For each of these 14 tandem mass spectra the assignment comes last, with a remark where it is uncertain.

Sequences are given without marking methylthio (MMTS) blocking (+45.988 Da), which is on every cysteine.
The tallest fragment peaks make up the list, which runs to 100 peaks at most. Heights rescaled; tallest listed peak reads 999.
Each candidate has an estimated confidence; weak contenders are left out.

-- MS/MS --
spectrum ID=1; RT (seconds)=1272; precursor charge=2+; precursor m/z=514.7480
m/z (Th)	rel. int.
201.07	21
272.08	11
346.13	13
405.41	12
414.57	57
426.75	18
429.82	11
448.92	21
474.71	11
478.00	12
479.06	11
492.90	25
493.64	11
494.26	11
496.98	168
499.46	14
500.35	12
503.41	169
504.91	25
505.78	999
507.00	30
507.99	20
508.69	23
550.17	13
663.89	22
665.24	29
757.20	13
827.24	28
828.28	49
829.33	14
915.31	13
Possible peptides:
#1 LSYN[+0.9840]TTSNK - 95%
Chemical formula: C43H69N11O18; Matched intensity: 62%; From protein: Large ribosomal subunit protein eL34 (rpl-34, A3QMC5); Order not fixed by the main ion series: L1-S2, N4-K9
Ion assignments: 505.78 precursor-H2O^2, 414.57 y7^2, 828.28 y7, 665.24 y6, 201.07 b2, 829.33 y7 M+1

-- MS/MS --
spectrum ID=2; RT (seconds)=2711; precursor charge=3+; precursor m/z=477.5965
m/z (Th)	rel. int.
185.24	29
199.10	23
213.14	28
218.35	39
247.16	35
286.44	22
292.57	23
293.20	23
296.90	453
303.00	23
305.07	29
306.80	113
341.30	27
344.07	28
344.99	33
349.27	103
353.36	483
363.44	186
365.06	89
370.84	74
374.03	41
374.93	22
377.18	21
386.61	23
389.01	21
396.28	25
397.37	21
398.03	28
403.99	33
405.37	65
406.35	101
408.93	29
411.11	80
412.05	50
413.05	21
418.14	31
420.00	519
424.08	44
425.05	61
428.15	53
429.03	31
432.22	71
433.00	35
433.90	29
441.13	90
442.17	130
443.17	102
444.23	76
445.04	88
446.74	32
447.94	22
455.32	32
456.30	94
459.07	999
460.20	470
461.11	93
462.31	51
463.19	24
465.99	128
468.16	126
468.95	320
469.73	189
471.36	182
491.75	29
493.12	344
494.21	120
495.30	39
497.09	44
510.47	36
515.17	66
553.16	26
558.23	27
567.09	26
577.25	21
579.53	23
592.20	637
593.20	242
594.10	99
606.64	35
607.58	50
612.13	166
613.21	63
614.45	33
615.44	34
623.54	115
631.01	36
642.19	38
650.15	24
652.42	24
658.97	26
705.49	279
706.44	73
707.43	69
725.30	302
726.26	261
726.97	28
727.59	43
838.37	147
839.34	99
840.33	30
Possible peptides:
#1 IADQSPLIVQM[+15.9949]AK isolated at M+1 - 99%
Chemical formula: C62H108N16O20S; Matched intensity: 41%; From protein: Probable enoyl-CoA hydratase, mitochondrial (ech-6, P34559); Order not fixed by the main ion series: I1-A2, D3-Q4, M11-K13
Ion assignments: 592.20 y5, 420.00 b8^2, 353.36 y6^2, 493.12 y4, 468.95 b9^2, 725.30 b7, 593.20 y5 M+1, 363.44 b7^2, 471.36 precursor-H2O^3, 612.13 b6, 838.37 b8, 494.21 y4 M+1, 623.54 y11^2, 306.80 b6^2, 839.34 b8 M+1, 365.06 y3, 515.17 b5, 613.21 b6 M+1, 428.15 b4

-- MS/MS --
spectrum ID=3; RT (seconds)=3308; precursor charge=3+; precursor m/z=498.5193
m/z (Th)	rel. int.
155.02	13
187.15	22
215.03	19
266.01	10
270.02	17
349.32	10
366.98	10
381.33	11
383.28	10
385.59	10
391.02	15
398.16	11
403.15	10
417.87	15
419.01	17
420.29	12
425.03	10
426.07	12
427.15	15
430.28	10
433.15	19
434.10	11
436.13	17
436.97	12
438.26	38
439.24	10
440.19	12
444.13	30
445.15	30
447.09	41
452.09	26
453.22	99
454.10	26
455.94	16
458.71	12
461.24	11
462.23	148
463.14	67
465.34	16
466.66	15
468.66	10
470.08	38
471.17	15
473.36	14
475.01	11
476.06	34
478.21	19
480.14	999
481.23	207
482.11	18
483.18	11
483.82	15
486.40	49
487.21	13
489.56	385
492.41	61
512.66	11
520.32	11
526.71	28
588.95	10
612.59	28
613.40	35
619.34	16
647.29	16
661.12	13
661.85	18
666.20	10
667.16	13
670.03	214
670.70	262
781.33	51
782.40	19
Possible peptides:
#1 GPN[+0.9840]GDCFHCPTPR - 55%
#2 something unlisted - 45%
Ion assignments: 670.70 y11^2, 453.22 y4-NH3, 438.26 b8^2, 470.08 y4, 612.59 y10^2, 526.71 y8^2, 454.10 y4-NH3 M+1, 187.15 y3^2, 471.17 y4 M+1

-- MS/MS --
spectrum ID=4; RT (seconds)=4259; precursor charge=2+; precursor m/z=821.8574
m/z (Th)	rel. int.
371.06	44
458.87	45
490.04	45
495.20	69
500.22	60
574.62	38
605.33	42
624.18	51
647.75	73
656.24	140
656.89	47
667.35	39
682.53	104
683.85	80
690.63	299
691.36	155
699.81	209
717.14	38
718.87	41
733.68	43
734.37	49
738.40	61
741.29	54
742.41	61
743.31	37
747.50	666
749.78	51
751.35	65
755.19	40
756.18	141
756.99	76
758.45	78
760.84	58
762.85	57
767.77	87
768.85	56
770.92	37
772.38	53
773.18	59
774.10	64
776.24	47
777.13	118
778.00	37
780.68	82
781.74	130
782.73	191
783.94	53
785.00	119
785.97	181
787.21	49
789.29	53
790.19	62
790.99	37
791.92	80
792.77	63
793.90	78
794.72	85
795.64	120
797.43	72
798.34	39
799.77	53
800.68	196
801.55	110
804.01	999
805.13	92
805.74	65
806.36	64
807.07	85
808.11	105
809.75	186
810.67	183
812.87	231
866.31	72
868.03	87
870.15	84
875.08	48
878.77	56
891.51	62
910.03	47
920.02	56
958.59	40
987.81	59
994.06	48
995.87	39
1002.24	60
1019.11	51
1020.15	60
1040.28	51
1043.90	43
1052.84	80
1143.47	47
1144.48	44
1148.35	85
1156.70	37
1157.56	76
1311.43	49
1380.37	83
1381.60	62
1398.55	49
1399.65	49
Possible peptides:
#1 QEIECQNQEYSLL - 90%
Chemical formula: C68H107N17O26S2; Matched intensity: 10%; From protein: Keratin, type I cytoskeletal 9 (KRT9, P35527); Cleavage: one end was not made by the enzyme; Order not fixed by the main ion series: Q1-I3, C5-Q6, N7-Q8
Ion assignments: 812.87 precursor-H2O^2, 777.13 b6, 1148.35 b9, 495.20 y4, 500.22 b4, 624.18 y5, 1399.65 b11 M+1, 734.37 y6-H2O, 1311.43 b10, 1398.55 b11, 1143.47 y9, 371.06 b3, 778.00 b6 M+1

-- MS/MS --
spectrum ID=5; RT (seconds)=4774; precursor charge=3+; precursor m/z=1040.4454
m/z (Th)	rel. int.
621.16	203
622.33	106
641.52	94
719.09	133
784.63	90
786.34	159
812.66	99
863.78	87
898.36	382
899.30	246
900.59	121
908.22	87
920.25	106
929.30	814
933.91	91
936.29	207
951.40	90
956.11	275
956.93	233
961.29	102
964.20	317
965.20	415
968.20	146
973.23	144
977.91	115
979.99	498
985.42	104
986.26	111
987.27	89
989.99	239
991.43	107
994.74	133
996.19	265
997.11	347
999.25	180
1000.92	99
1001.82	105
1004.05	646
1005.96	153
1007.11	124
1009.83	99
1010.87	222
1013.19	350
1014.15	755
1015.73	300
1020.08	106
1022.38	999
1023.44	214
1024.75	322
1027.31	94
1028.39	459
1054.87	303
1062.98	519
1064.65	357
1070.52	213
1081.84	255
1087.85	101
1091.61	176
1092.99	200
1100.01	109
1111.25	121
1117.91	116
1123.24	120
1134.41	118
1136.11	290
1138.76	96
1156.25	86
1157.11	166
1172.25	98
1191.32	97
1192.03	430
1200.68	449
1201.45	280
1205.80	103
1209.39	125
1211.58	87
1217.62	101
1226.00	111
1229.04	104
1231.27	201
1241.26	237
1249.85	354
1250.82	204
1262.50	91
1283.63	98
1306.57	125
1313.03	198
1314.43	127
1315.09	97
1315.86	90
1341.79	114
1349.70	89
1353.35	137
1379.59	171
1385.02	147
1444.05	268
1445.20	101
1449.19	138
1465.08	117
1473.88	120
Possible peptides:
#1 MTEEEVEMLVAGHEDSN[+0.9840]GCINYEAFVR - 55%
#2 MTEEEVEMLVAGHEDSNGCINYEAFVR isolated at M+1 - 30%
#3 something unlisted - 15%
From protein: Myosin light polypeptide 6 (MYL6, P60660)
Ion assignments (first sequence): 929.30 y16^2, 965.20 y17^2, 898.36 y7, 1249.85 b22^2, 997.11 y26^3, 1054.87 b19^2, 1444.05 y25^2, 899.30 y7 M+1, 621.16 y5, 1379.59 y24^2, 622.33 y5 M+1, 1217.62 y10, 1262.50 b11

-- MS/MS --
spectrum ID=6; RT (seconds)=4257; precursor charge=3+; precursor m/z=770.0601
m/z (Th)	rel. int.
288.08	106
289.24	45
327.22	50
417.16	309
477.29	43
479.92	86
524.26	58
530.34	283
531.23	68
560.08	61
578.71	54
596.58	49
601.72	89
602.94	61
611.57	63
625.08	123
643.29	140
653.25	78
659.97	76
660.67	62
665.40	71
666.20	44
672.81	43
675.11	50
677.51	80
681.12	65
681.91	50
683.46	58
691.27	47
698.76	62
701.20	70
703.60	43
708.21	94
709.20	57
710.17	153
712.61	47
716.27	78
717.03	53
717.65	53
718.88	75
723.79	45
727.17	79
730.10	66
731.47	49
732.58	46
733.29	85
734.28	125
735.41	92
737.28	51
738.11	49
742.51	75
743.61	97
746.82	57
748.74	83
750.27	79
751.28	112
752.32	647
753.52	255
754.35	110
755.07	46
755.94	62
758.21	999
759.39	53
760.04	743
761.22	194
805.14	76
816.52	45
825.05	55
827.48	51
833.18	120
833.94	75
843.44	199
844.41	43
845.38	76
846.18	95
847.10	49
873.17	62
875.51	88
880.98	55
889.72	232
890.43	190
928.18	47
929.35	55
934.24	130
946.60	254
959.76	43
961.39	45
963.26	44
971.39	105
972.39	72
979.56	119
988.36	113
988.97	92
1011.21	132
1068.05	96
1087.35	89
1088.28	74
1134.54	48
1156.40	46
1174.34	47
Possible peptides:
#1 QVVSSSEQLQ[+0.9840]SYQAEIIELR - 45%
#2 Q[+0.9840]VVSSSEQLQSYQAEIIELR - 30%
#3 QVVSSSEQ[+0.9840]LQSYQAEIIELR - 15%
#4 QVVSSSEQLQSYQ[+0.9840]AEIIELR - 5%
Ion assignments (first sequence): 760.04 b14-H2O^2, 417.16 y3, 530.34 y4, 946.60 b17^2, 889.72 b16^2, 843.44 y7, 643.29 y5, 1011.21 b18^2, 833.18 b15^2, 288.08 y2, 971.39 y8, 1087.35 b10, 733.29 b13^2, 845.38 b8, 1088.28 b10 M+1, 972.39 y8 M+1, 531.23 y4 M+1, 327.22 b3, 1134.54 y9, 844.41 y7 M+1

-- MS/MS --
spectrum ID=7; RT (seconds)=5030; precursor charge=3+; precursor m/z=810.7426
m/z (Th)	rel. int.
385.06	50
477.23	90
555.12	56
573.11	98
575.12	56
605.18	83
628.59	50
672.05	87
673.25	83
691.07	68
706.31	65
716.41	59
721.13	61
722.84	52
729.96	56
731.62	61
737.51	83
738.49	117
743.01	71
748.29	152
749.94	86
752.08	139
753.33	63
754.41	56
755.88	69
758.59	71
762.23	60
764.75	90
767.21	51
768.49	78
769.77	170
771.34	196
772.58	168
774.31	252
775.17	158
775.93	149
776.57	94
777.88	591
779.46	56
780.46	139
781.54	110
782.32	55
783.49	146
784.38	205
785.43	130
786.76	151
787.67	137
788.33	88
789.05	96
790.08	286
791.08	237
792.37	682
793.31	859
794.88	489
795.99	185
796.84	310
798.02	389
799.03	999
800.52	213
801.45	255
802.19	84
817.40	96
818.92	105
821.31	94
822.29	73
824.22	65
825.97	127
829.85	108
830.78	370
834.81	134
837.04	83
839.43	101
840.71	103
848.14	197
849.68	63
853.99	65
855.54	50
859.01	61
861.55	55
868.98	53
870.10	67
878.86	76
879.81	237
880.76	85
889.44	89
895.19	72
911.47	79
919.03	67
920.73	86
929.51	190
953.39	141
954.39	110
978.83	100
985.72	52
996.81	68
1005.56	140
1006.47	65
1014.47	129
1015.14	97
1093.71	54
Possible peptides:
#1 DSTVAVVVYDITN[+0.9840]VNSFQQTTK - 45%
#2 DSTVAVVVYDITNVNSFQQTTK isolated at M+1 - 20%
#3 DSTVAVVVYDITNVN[+0.9840]SFQQTTK - 10%
#4 something unlisted - 25%
Ion assignments (first sequence): 830.78 y14^2, 796.84 b15^2, 771.34 b8, 929.51 y16^2, 953.39 y8, 1014.47 y18^2, 839.43 y7, 477.23 y4, 605.18 y5

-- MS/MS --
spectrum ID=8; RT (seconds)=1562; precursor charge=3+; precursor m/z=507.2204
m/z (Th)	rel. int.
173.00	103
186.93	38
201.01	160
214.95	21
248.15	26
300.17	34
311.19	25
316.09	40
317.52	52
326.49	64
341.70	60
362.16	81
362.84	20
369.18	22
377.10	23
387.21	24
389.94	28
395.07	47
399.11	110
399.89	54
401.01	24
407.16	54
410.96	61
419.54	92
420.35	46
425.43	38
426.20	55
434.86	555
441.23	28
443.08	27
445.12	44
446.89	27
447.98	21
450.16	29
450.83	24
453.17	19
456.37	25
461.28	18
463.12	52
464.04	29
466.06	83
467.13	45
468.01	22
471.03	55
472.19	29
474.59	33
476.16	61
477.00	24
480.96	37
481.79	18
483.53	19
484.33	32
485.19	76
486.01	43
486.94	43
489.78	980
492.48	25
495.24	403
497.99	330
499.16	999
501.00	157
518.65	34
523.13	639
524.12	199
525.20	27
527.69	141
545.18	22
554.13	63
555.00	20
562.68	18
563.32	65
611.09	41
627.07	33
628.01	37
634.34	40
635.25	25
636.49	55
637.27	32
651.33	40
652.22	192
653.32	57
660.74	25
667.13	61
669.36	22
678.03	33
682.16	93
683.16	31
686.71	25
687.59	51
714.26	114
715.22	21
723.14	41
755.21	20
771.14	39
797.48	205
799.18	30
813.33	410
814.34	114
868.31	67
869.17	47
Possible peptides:
#1 HPGDFGADAQ[+0.9840]GAM[+15.9949]TK - 98%
Chemical formula: C63H94N18O24S; Matched intensity: 40%; From protein: Myoglobin (MB, P68082); Order not fixed by the main ion series: H1-D4, T14-K15
Ion assignments: 499.16 b10^2, 523.13 y5, 434.86 b9^2, 524.12 y5 M+1, 652.22 y6, 527.69 b11^2, 399.11 b8^2, 682.16 b7, 419.54 y8^2, 466.06 y4, 362.16 y7^2, 868.31 b9, 554.13 b5, 653.32 y6 M+1, 407.16 b4, 869.17 b9 M+1, 395.07 y3, 611.09 b6, 683.16 b7 M+1, 248.15 y2, 377.10 y3-H2O, 555.00 b5 M+1

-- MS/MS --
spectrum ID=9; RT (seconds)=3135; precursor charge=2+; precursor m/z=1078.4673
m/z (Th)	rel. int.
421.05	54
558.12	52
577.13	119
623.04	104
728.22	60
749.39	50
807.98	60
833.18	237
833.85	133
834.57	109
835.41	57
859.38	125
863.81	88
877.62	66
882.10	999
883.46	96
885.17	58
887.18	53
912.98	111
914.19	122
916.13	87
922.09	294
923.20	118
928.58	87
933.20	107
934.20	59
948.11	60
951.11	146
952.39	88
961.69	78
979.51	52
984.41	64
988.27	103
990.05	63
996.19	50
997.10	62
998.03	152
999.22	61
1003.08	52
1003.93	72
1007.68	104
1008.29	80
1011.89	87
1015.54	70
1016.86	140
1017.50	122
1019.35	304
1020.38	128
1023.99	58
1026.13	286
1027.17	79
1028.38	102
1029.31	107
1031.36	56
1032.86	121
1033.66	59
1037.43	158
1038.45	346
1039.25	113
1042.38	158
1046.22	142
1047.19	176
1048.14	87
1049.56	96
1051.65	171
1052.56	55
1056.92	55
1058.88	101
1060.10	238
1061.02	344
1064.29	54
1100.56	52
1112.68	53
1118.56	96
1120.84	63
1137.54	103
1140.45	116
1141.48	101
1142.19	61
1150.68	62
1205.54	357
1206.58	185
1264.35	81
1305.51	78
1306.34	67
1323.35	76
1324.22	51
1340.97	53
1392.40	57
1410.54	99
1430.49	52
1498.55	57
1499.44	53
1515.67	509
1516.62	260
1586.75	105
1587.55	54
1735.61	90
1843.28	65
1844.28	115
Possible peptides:
#1 M[+15.9949]SGECAPNVSVSVSTSHTTIS - 98%
Chemical formula: C85H142N24O35S3; Matched intensity: 34%; From protein: Keratin, type II cytoskeletal 1 (KRT1, P04264); Cleavage: one end was not made by the enzyme; Order not fixed by the main ion series: M1-C5, P7-V9, S12-V13, T15-S16, H17-I20
Ion assignments: 1515.67 y15, 1205.54 y12, 1038.45 b10, 1019.35 y10, 1026.13 b20^2, 1516.62 y15 M+1, 833.18 y8, 1206.58 y12 M+1, 951.11 b9, 1020.38 y10 M+1, 933.20 b9-H2O, 1586.75 y16, 623.04 b6-H2O, 1137.54 b11, 1410.54 b14, 1118.56 y11, 1735.61 b17 or y17, 1305.51 b13-H2O, 1323.35 b13, 728.22 y7-H2O, 1498.55 y15-NH3, 1392.40 b14-H2O, 1587.55 y16 M+1, 1499.44 y15-NH3 M+1, 558.12 y5, 1100.56 y11-H2O, 1324.22 b13 M+1

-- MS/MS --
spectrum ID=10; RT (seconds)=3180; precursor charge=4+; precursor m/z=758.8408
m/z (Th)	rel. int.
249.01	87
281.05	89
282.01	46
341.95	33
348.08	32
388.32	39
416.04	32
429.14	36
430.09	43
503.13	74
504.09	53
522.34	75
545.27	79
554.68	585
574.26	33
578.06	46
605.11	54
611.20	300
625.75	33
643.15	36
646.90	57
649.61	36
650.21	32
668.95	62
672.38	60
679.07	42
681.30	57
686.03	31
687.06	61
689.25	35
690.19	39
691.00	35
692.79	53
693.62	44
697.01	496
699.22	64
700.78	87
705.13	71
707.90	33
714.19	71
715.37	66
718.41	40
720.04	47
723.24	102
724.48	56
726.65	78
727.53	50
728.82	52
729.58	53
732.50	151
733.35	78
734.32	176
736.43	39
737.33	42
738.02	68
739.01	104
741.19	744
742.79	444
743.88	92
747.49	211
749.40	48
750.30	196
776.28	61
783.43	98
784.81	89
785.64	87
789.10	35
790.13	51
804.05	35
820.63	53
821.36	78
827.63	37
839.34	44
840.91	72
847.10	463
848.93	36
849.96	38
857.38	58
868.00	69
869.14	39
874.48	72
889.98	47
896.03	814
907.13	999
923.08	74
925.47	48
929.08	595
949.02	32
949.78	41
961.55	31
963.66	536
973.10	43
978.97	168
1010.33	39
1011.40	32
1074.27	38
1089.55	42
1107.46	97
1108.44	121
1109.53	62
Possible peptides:
#1 VCVFGDQ[+0.9840]HHLDEAAAGDIPSM[+15.9949]SADDLKK - 75%
#2 something unlisted - 25%
Ion assignments: 907.13 b17^2, 896.03 y25^3, 929.08 y26^3, 554.68 y10^2, 963.66 b18^2, 697.01 y13^2, 847.10 y24^3, 750.30 b13^2, 732.50 y14^2, 1107.46 y10, 700.78 y20^3, 249.01 b2, 388.32 y3, 348.08 b3

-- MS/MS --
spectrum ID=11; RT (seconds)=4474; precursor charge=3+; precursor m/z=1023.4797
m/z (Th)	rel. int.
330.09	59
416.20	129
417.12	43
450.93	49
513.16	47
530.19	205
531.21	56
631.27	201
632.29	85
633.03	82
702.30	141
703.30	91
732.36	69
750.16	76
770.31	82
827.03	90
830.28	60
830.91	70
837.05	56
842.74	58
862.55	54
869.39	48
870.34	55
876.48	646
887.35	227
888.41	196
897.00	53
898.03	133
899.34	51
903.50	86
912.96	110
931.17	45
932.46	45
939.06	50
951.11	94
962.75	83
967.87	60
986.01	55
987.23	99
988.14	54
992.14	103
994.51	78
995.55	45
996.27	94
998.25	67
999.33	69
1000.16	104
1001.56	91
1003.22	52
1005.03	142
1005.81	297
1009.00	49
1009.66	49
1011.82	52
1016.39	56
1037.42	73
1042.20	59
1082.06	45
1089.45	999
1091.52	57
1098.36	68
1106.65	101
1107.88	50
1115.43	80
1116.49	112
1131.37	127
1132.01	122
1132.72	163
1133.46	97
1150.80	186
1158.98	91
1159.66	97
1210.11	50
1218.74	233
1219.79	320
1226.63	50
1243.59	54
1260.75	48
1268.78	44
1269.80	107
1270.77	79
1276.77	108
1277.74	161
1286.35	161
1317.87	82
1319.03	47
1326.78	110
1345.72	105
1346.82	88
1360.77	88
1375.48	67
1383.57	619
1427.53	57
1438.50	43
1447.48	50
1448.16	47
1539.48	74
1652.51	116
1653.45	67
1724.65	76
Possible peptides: unidentified

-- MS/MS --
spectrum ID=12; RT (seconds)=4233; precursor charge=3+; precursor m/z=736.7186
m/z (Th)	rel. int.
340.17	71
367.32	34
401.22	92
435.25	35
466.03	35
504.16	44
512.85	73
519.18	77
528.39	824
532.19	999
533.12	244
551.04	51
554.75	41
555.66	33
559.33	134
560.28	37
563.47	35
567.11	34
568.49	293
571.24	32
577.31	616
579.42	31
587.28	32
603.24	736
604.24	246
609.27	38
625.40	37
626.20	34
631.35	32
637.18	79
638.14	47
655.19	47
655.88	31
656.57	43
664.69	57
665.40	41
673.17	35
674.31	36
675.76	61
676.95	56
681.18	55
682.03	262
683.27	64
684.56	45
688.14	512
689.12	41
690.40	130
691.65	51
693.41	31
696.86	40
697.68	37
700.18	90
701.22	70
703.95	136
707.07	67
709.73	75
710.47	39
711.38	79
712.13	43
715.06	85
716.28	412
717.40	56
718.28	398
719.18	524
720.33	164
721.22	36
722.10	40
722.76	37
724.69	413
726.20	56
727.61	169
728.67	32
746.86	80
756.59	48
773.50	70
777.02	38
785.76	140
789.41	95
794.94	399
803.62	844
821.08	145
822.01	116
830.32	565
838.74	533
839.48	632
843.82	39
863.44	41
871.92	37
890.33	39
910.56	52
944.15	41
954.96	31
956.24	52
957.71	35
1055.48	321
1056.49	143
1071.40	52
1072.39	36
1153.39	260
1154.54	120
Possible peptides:
#1 GAHTVTTQNNEPELLAPLRF - 99%
Chemical formula: C97H154N28O31; Matched intensity: 45%; From protein: Large ribosomal subunit protein eL21 (rpl-21, P34334); Cleavage: one end was not made by the enzyme; Order not fixed by the main ion series: G1-T6, T7-E11, P12-E13, L18-F20
Ion assignments: 532.19 y4, 803.62 b15^2, 528.39 y9^2, 603.24 y5, 577.31 b11^2, 838.74 b16^2, 716.28 y6, 1055.48 y9, 1153.39 b11, 604.24 y5 M+1, 533.12 y4 M+1, 821.08 y14^2, 1056.49 y9 M+1, 690.40 b13^2, 1154.54 b11 M+1, 717.40 y6 M+1, 435.25 y3, 567.11 b6

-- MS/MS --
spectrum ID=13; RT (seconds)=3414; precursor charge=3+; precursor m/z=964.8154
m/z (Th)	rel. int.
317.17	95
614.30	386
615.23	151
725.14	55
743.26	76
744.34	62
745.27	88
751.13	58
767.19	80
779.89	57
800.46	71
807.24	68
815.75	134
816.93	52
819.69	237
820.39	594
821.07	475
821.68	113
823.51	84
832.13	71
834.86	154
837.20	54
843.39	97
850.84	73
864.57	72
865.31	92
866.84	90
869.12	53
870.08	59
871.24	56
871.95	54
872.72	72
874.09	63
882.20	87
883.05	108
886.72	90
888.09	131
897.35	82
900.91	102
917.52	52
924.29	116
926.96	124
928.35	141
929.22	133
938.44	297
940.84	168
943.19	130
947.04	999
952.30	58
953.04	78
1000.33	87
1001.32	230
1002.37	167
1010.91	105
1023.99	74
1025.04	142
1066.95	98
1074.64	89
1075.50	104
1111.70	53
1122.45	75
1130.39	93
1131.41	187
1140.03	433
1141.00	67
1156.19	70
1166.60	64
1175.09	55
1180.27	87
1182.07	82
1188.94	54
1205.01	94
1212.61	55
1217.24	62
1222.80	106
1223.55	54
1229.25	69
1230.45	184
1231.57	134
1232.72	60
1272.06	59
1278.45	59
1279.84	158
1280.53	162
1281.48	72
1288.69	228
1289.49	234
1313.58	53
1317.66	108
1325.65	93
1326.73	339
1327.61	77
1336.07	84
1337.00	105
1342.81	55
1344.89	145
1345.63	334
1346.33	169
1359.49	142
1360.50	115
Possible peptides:
#1 LKP[+15.9949]N[+0.9840]TPFAATSSMGLETEEQEPSIIGK - 30%
#2 LKPN[+0.9840]TP[+15.9949]FAATSSMGLETEEQEPSIIGK - 30%
#3 LKPNTPFAATSSM[+15.9949]GLETEEQ[+0.9840]EPSIIGK - 15%
#4 LKPN[+0.9840]TPFAATSSM[+15.9949]GLETEEQEPSIIGK - 10%
#5 something unlisted - 15%
Ion assignments (first sequence): 947.04 b18^2, 1140.03 b21^2, 614.30 y6, 1345.63 b25^2, 1288.69 b24^2, 1230.45 y11, 615.23 y6 M+1, 1359.49 y12, 1231.57 y11 M+1, 1360.50 y12 M+1, 1075.50 b20^2, 317.17 y3, 882.20 b17^2, 1000.33 y9, 1336.07 b25-H2O^2, 767.19 b15^2, 743.26 y7

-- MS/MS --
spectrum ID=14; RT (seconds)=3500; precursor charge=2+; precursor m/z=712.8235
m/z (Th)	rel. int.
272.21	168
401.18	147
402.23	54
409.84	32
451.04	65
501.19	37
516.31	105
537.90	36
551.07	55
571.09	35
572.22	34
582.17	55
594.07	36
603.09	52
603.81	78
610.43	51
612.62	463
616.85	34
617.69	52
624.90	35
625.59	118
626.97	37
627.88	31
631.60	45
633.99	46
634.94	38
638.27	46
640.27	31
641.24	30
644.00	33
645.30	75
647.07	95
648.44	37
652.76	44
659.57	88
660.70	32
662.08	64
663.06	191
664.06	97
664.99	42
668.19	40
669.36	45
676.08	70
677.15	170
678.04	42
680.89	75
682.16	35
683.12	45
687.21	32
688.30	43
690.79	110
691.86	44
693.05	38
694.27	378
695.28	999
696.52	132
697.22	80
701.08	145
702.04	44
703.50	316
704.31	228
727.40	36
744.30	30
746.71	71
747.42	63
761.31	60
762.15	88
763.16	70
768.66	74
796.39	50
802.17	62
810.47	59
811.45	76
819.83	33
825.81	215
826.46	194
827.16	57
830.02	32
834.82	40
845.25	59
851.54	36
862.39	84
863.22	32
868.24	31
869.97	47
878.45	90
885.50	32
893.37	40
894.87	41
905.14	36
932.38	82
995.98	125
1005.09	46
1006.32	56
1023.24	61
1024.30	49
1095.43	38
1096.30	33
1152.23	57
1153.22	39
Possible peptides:
#1 TVQDSMVCLEPR isolated at M+1 - 98%
Chemical formula: C57H98N16O20S3; Matched intensity: 23%; From protein: Kynureninase (kynu-1, Q18026); Order not fixed by the main ion series: T1-V2, D4-M6, C8-L9, P11-R12
Ion assignments: 612.62 y10^2, 703.50 precursor-H2O^2, 663.06 y5, 272.21 y2, 401.18 y3, 664.06 y5 M+1, 762.15 y6, 1023.24 b9, 761.31 b7, 1152.23 b10, 1006.32 b9-NH3, 402.23 y3 M+1, 1024.30 b9 M+1, 1153.22 b10 M+1, 1095.43 y9, 1096.30 y9 M+1

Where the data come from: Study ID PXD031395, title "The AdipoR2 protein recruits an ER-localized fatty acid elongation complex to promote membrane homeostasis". Species listed for the study: Caenorhabditis elegans and Homo sapiens. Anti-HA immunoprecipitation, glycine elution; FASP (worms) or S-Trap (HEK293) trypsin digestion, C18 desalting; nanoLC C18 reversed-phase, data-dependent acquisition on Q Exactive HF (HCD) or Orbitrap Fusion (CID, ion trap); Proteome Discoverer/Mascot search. The sample: material: whole worms; genotype: HA::PAQR-2 (endogenous tag); extract: anti-HA immunoprecipitate; method: Orbitrap Fusion, CID ion trap. Cleavage enzyme: trypsin. Fragmentation type: CID. Low-resolution MS/MS; allow 0.5 m/z on fragment masses.